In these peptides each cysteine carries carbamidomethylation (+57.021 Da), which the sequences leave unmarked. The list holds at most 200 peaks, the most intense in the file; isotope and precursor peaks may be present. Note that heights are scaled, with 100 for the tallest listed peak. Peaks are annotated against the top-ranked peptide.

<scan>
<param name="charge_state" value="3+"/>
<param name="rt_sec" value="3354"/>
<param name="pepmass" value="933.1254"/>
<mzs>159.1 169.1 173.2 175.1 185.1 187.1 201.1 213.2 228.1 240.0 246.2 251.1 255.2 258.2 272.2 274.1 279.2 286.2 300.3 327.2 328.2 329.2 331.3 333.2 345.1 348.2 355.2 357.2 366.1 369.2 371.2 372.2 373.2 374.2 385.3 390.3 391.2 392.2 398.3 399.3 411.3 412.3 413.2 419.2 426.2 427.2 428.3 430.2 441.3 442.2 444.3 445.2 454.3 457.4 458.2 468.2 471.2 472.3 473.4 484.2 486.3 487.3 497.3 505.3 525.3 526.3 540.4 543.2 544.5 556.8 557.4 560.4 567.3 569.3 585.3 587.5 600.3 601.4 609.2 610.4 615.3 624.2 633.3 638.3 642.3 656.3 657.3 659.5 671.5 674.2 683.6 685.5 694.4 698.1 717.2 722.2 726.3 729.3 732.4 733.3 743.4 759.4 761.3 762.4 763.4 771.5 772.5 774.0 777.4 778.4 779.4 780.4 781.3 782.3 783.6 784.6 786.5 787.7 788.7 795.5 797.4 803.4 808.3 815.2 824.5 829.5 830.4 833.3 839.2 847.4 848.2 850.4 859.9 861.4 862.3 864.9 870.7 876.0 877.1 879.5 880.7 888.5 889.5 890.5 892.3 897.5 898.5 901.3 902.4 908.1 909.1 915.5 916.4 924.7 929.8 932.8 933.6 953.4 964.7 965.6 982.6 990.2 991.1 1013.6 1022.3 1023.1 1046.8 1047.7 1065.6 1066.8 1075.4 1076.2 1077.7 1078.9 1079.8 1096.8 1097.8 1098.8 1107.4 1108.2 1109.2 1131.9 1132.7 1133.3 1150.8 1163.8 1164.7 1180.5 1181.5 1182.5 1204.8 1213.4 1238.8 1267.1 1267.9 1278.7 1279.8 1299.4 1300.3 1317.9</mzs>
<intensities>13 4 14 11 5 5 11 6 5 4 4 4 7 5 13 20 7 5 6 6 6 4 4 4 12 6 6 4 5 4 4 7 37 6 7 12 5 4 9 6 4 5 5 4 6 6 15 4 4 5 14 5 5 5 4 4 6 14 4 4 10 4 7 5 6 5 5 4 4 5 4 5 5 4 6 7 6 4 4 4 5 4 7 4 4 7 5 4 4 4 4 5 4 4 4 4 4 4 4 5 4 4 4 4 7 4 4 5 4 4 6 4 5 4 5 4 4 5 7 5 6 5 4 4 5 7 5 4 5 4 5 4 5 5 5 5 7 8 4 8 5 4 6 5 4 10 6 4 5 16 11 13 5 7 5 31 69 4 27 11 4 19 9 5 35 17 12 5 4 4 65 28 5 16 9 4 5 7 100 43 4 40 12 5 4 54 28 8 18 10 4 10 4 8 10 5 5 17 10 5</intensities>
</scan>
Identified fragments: 175.1: y1 +R | 272.2: y2 +P | 428.3: y3 +R | 543.2: y4 +D | 600.3: y5 +G | 729.3: y6 +E | 879.5: y15^2+ | 908.1: y16^2+ +G | 964.7: y17^2+ +L | 1022.3: y18^2+ +D | 1078.9: y19^2+ +I | 1107.4: y20^2+ +G | 1163.8: y21^2+ +I | 1213.4: y22^2+ +V | 1299.4: y24^2+ +GD | 201.1: b2 +VT | 258.2: b3 +G | 373.2: b4 +D | 472.3: b5 +V | 585.3: b6 +I | 642.3: b7 +G | 173.2: a2 | 345.1: a4 | 444.3: a5 | 374.2: b4 isotope | 473.4: b5 isotope
Rank 1: VTGDVIGIDLGTTYSCVAVM(+15.99)EGDRPR (confidence 0.99)
Modifications: oxidation on M20; Molecular formula: C117H193N33O42S2; Theoretical neutral mass: 2796.3422 Da; Error: +4.3 ppm; Share of listed intensity explained: 27%; Cleavages seen: 16 of 25; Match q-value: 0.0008; Protein: Heat shock 70 kDa protein, mitochondrial, putative (Tb06.4F7.750, Q585X3); Residues: 25-50; Species: Trypanosoma brucei; Measured neutral mass: 2796.354 Da; Residues whose order the peaks leave open: V1-T2, T12-M20

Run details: Sample origin: Trypanosoma brucei. Conditions of this sample: strain: procyclic form 29-13; material: mitochondrial extract; extract: streptavidin pulldown of biotinylated proteins; genotype: RESC6-TurboID, RESC14 RNAi. Enzymatic digestion was performed using trypsin. Run on Orbitrap Fusion Lumos, fragmented with HCD. The fragment scans are low resolution (about ±0.5 m/z).